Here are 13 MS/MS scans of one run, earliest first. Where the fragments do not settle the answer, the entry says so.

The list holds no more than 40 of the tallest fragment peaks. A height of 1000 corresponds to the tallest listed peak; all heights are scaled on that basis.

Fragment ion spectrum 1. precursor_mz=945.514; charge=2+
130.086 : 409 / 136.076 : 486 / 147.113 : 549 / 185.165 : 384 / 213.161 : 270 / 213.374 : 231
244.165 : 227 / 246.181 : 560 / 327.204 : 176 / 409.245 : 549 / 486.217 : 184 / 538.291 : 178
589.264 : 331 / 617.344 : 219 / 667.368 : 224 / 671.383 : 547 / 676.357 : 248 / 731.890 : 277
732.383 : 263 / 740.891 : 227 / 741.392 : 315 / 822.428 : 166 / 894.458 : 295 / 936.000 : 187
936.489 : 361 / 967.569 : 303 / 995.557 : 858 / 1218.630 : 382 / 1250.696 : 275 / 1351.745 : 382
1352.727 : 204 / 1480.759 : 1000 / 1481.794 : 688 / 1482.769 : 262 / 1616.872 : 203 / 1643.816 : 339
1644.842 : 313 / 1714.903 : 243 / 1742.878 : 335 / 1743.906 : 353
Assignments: 147.113 = y1 +K, 246.181 = y2 +V, 409.245 = y3 +Y, 538.291 = y4 +E, 894.458 = y8, 1218.630 = y11 +PNL, 213.161 = b2 +LV, 327.204 = b3 +N, 671.383 = b6 +STR, 995.557 = b9 +PNL, 1250.696 = b12 +PSA, 1351.745 = b13 +T, 676.357 = b13++, 1480.759 = b14 +E, 740.891 = b14++, 1643.816 = b15 +Y, 822.428 = b15++, 1742.878 = b16 +V, 130.086 = y1-NH3, 617.344 = b12-NH3++, 667.368 = b13-H2O++, 731.890 = b14-H2O++, 732.383 = b14-NH3++, 185.165 = a2, 967.569 = a9, 1714.903 = a16, 936.000 = parent-H2O++, 936.489 = parent-NH3++, 486.217 = int(PSATE), 136.076 = immonium Y, 741.392 = b14++ iso1
Candidate: LVNSTRPNLPSATEYVK at M+1
Est. probability: 99%
Modifications: none; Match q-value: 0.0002

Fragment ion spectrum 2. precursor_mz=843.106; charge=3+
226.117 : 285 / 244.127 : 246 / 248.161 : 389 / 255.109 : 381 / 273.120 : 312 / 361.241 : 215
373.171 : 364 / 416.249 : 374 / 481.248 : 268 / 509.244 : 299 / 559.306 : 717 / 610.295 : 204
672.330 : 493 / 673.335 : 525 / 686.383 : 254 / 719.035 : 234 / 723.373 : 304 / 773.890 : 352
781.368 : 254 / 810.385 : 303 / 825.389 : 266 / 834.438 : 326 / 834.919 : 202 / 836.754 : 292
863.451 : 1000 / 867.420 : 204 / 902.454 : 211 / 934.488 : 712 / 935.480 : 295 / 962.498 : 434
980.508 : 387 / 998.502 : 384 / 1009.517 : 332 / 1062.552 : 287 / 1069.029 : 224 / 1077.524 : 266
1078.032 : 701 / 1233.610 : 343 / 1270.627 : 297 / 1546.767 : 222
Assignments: 248.161 = y2 +TK, 361.241 = y3 +L, 863.451 = y7, 934.488 = y8 +A, 273.120 = b3 +GNT, 509.244 = b5 +VH, 610.295 = b6 +T, 723.373 = b7 +I, 867.420 = b9 +GS, 980.508 = b10 +L, 1069.029 = y20-NH3++, 255.109 = b3-H2O, 962.498 = b10-H2O, 1009.517 = b20-H2O++, 481.248 = a5, 836.754 = parent-NH3+++
Candidate: GNTVHTIGSLPTNGNKAPEFQ[+0.9840]LTK at M+2
Est. probability: 90%
Modifications: deamidation on Q21

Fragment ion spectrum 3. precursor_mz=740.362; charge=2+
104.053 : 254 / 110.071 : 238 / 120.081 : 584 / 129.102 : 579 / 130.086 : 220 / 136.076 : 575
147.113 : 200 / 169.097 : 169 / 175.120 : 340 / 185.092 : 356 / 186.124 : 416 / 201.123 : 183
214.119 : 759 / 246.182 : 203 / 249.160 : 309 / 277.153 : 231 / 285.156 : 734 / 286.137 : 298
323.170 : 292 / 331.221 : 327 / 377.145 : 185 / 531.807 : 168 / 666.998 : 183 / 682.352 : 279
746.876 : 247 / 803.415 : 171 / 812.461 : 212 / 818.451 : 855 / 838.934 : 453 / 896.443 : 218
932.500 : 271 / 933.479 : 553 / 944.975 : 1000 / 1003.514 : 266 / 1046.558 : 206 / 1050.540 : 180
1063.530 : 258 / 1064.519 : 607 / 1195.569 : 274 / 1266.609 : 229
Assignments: 818.451 = y7, 933.479 = y8 +N[+0.9840], 1064.519 = y9 +M, 1195.569 = y10 +M, 1266.609 = y11 +A, 214.119 = b2 +VN, 285.156 = b3 +A, 186.124 = a2, 104.053 = immonium M, 120.081 = immonium F
Candidate: VNAMMN[+0.9840]TRPIFNA
Est. probability: 65%

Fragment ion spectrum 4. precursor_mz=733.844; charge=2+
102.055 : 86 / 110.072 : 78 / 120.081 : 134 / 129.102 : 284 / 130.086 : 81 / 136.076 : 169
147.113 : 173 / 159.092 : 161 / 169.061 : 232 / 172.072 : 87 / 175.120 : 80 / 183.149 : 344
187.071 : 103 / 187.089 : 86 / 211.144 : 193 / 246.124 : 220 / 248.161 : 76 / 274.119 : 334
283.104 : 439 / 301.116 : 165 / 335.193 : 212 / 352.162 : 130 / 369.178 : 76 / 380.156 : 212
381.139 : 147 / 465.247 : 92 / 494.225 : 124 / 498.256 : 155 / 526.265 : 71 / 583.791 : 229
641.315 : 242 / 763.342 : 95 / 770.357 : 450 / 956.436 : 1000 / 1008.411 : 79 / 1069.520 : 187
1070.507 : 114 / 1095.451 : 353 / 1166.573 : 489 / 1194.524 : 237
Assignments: 147.113 = y1 +K, 248.161 = y2 +T, 335.193 = y3 +S, 498.256 = y4 +Y, 641.315 = y5 +E[+14.0157], 770.357 = y6 +E, 956.436 = y7 +W, 1069.520 = y8 +L, 1166.573 = y9 +P, 583.791 = y9++, 187.071 = b2 +EG, 301.116 = b3 +N, 129.102 = y1-H2O, 130.086 = y1-NH3, 169.061 = b2-H2O, 283.104 = b3-H2O, 380.156 = b4-H2O, 381.139 = b4-NH3, 494.225 = b5-NH3, 102.055 = a1, 172.072 = int(GN), 183.149 = int(PL-CO), 211.144 = int(PL), 526.265 = int(PLWE), 136.076 = immonium Y, 159.092 = immonium W
Candidate: EGNPLWEE[+14.0157]YSTK
Est. probability: 85%
Modifications: methylation on E8; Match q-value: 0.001

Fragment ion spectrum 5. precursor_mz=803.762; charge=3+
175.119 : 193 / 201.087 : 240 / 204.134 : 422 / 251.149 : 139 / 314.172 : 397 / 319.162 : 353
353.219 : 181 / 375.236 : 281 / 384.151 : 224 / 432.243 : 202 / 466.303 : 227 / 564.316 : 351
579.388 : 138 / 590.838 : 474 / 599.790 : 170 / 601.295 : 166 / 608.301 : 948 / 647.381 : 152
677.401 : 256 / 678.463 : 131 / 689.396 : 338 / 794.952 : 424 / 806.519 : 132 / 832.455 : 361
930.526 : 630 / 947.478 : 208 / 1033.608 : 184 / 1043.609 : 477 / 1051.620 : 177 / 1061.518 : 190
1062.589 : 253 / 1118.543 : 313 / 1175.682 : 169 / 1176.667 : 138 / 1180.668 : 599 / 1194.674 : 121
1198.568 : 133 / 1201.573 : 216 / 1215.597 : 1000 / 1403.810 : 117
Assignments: 175.119 = y1 +R, 375.236 = y3 +SI, 689.396 = y6 +SNI, 832.455 = y7 +E[+14.0157], 947.478 = y8 +D, 1061.518 = y9 +N, 1118.543 = y10 +G, 1215.597 = y11 +P, 608.301 = y11++, 466.303 = b5, 579.388 = b6 +I, 678.463 = b7 +V, 806.519 = b8 +Q, 1051.620 = b11 +TSG, 1194.674 = b12 +E[+14.0157], 1198.568 = y11-NH3, 599.790 = y11-NH3++, 1033.608 = b11-H2O, 1176.667 = b12-H2O, 201.087 = int(GE[+14.0157]), 353.219 = int(PGVV), 384.151 = int(PGND)
Candidate: LPGVVIVQTSGE[+14.0157]PGNDE[+14.0157]SNISIR
Est. probability: 90%
Modifications: methylation on E12 and methylation on E17; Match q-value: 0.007

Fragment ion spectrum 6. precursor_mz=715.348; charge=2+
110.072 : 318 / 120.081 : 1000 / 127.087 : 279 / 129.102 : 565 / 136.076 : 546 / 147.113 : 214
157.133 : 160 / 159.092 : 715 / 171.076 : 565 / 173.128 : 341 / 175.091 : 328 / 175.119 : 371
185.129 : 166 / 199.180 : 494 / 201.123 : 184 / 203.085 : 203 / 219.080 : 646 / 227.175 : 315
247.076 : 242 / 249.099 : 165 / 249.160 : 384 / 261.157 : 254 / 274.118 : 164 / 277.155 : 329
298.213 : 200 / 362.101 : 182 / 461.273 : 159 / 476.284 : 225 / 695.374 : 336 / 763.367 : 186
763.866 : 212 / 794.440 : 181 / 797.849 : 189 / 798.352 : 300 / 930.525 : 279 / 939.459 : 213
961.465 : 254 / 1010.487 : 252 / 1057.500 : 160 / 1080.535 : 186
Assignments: 147.113 = y1 +K, 261.157 = y2 +N, 461.273 = y4 +SI, 695.374 = y6 +SF, 794.440 = y7 +V, 1080.535 = y10 +GNN[+0.9840], 203.085 = b2 +AM, 129.102 = y1-H2O, 175.091 = a2, 120.081 = immonium F
Candidate: AMFGNN[+0.9840]VSFSINK
Est. probability: 55%
Competing matches: AMFGN[+0.9840]NVSFSINK (confidence 35%)
These differ only in where the modification sits.

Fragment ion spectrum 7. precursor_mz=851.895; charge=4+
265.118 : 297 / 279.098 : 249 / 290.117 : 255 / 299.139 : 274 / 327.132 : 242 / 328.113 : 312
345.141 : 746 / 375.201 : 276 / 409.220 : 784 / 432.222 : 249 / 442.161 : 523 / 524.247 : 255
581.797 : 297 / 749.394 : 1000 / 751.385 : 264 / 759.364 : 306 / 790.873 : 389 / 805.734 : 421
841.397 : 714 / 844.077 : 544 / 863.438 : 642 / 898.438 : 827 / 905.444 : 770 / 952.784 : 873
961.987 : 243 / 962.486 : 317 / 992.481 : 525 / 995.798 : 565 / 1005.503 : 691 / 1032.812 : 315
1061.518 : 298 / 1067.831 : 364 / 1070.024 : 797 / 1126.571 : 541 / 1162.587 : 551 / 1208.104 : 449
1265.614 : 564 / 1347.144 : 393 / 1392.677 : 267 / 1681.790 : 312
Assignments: 409.220 = y3 +YAR, 524.247 = y4 +D, 749.394 = y6 +PK, 375.201 = y6++, 863.438 = y7 +N, 432.222 = y7++, 992.481 = y8 +E, 1162.587 = y10 +GL, 581.797 = y10++, 1392.677 = y12 +TE, 790.873 = y14++ +GM, 1681.790 = y15 +T, 841.397 = y15++, 905.444 = y16++ +K, 961.987 = y17++ +L, 1005.503 = y18++ +S, 1070.024 = y19++ +E, 1126.571 = y20++ +L, 751.385 = y20+++, 1208.104 = y21++ +Y, 805.734 = y21+++, 1265.614 = y22++ +D, 844.077 = y22+++, 1347.144 = y23++ +Y, 898.438 = y23+++, 952.784 = y24+++ +Y, 995.798 = y25+++ +E, 290.117 = b3 +AMS, 1061.518 = y19-NH3++, 279.098 = int(YD), 299.139 = int(YY-CO), 327.132 = int(YY), 345.141 = int(SQE), 442.161 = int(YYD), 962.486 = y17++ iso1
Candidate: AMSQEYYDYLESLKTGMTEGLENPKDYAR at M+2
Est. probability: 98%
Modifications: none; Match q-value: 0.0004

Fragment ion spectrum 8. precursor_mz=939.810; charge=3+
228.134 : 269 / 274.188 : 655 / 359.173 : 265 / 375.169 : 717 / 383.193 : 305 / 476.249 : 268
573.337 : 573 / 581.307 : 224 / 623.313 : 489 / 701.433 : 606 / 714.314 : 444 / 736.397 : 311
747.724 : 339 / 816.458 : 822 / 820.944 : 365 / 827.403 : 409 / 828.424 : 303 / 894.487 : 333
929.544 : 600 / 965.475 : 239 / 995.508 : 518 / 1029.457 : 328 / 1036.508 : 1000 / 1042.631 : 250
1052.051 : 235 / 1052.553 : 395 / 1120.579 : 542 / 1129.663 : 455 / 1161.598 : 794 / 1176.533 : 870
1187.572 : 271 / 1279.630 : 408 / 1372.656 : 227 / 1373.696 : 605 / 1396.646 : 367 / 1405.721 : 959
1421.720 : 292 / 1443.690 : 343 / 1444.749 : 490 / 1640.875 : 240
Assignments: 274.188 = y2 +VR, 573.337 = y5 +GLE, 701.433 = y6 +K, 816.458 = y7 +D, 929.544 = y8 +I, 1042.631 = y9 +L, 1129.663 = y10 +S, 1444.749 = y13 +AN[+0.9840]E, 1640.875 = y15 +PV, 820.944 = y15++, 894.487 = y16++ +F, 995.508 = y18++ +SD, 1052.051 = y19++ +L, 1120.579 = y20++ +H, 714.314 = b7, 827.403 = b8 +L, 1029.457 = b10 +SD, 1176.533 = b11 +F, 1372.656 = b13 +PV, 1443.690 = b14 +A, 1161.598 = y21-NH3++, 383.193 = int(PVAN[+0.9840]), 1052.553 = y19++ iso1
Candidate: GGFESVHLSDFPVAN[+0.9840]ESLIDKGLEVR at M+1
Est. probability: 90%
Modifications: deamidation on N15

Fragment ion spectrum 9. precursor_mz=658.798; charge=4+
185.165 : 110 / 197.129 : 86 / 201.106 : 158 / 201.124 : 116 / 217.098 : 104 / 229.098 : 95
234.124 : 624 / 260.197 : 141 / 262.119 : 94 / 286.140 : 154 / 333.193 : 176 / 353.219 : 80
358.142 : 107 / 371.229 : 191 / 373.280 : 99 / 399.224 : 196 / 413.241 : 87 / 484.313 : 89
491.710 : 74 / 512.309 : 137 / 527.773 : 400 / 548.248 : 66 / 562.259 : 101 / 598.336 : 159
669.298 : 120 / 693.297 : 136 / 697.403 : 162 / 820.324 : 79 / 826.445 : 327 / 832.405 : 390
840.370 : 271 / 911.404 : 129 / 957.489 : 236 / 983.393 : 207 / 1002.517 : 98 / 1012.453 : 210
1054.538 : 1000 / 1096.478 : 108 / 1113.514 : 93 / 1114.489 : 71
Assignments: 333.193 = y2 +WK, 562.259 = y4 +ND, 693.297 = y5 +M, 840.370 = y6 +F, 911.404 = y7 +A, 1012.453 = y8 +T, 1113.514 = b9, 820.324 = b7-NH3, 983.393 = b8-NH3, 491.710 = b8-H2O++, 1096.478 = b9-NH3, 548.248 = b9-H2O++, 669.298 = b12-H2O++
Candidate: QLMDHPDYLAGNYTTAFMNDWK at M+1
Est. probability: 65%
Competing matches: Q[+0.9840]LMDHPDYLAGNYTTAFMNDWK (confidence 20%)
A deamidated peptide is hard to tell from a heavier isotope of the unmodified one.

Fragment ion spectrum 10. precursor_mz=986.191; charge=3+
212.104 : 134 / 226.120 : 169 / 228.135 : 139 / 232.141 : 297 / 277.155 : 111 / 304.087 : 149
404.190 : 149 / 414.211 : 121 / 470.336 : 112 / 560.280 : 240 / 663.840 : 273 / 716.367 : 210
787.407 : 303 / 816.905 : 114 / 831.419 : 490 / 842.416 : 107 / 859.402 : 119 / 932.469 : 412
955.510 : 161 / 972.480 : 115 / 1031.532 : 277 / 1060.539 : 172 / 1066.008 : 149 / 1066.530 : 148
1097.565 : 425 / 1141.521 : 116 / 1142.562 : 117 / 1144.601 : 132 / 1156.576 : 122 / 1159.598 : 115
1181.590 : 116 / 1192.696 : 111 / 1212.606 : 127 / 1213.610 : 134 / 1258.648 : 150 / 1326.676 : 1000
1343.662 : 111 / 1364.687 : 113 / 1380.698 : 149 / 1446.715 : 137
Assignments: 831.419 = y8, 932.469 = y9 +T, 1031.532 = y10 +V, 1144.601 = y11 +L, 1258.648 = y12 +N, 1446.715 = y14 +GM, 228.135 = b2 +NL, 842.416 = b7, 955.510 = b8 +I, 1156.576 = b10 +SN, 716.367 = y7-H2O, 1380.698 = b12-NH3
Candidate: NLKEVEEISNQIIGMNLVTPQTSAE[+14.0157]GK
Est. probability: 35%

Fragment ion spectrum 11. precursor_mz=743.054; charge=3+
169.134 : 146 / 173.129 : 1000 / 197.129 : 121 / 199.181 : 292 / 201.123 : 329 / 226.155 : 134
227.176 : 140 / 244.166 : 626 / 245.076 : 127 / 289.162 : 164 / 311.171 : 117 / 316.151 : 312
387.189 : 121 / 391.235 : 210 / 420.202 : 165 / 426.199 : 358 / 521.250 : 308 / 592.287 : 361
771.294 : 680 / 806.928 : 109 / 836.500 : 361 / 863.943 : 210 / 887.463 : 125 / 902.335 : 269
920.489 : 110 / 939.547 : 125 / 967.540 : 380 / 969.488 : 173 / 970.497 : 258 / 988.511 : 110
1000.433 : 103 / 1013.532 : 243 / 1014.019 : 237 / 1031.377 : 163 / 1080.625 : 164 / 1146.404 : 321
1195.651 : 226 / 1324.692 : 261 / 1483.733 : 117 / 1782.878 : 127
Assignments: 244.166 = y2 +PK, 391.235 = y3 +F, 863.943 = y14++, 920.489 = y15++ +I, 201.123 = b2 +SL, 316.151 = b3 +D, 387.189 = b4 +A, 226.155 = y2-H2O, 173.129 = a2
Candidate: SLDAIDQLGVYRDEFIFPK at M+1
Est. probability: 90%
Modifications: none; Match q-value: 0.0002

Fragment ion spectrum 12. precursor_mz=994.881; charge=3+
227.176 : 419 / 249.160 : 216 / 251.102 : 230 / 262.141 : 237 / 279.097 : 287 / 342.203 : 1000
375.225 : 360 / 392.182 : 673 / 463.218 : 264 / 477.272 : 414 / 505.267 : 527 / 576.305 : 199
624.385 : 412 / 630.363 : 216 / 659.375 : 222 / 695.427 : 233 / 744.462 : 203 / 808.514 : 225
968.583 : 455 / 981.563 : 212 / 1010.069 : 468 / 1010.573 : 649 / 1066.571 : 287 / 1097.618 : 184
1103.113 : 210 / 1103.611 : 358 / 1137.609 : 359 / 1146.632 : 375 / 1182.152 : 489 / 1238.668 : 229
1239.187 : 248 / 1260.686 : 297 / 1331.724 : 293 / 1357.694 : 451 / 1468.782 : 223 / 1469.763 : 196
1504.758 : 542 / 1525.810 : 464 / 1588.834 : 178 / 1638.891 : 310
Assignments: 262.141 = y2 +DK, 375.225 = y3 +I, 659.375 = y6 +NAV, 968.583 = y9 +PVI, 1097.618 = y10 +E, 1260.686 = y11 +Y, 1331.724 = y12 +A, 1468.782 = y13 +H, 1525.810 = y14 +G, 1638.891 = y15 +L, 981.563 = y18++ +PLI, 1010.069 = y19++ +G, 1103.113 = y20++ +W, 1146.632 = y21++ +S, 1182.152 = y22++ +A, 227.176 = b2 +LI, 342.203 = b3 +D, 505.267 = b4 +Y, 477.272 = a4, 251.102 = int(DY-CO), 279.097 = int(DY), 392.182 = int(IDY), 463.218 = int(DYIA), 1010.573 = y19++ iso1, 1103.611 = y20++ iso1
Candidate: LIDYIASWGPLILGHAYEPVINAVIDK at M+2
Est. probability: 99%
Modifications: none; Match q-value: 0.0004

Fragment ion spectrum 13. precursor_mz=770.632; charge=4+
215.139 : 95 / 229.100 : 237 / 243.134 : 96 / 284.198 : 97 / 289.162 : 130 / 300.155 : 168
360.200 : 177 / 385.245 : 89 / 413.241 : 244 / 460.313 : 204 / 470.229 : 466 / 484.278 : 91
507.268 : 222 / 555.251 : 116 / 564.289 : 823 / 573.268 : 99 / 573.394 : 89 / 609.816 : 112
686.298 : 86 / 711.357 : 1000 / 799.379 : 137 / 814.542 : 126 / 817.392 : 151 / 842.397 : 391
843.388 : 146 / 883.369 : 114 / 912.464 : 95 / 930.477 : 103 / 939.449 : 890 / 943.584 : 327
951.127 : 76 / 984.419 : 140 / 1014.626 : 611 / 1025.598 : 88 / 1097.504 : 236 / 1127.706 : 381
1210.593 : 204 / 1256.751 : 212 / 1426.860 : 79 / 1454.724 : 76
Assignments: 289.162 = y3 +GGR, 360.200 = y4 +A, 507.268 = y5 +F, 564.289 = y6 +G, 711.357 = y7 +F, 842.397 = y8 +M, 939.449 = y9 +P, 470.229 = y9++, 573.268 = b5, 817.392 = b7 +LM, 930.477 = b8 +I, 555.251 = b5-H2O, 799.379 = b7-H2O, 912.464 = b8-H2O, 215.139 = int(LT), 229.100 = int(PM), 300.155 = int(ADL), 385.245 = int(ILTG)
Candidate: LSWADLMILTGNVAHESMGLPMFGFAGGR at M+1
Est. probability: 85%
Modifications: none; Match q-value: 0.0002

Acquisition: Organism: Maribacter sp. MAR_2009_72. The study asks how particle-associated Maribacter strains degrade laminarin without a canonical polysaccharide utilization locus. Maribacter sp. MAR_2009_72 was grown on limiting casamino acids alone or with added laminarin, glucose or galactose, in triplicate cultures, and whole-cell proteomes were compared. Recorded for this sample: strain: MAR_2009_72 (DSM 29384); material: cells; medium: HaHa_100V with 0.3 g/L casamino acids; treatment: galactose; dose: 2 g/L; time: harvest at OD600 0.25. Cleavage enzyme: trypsin. Mass spectrometer Q Exactive HF, fragmentation HCD.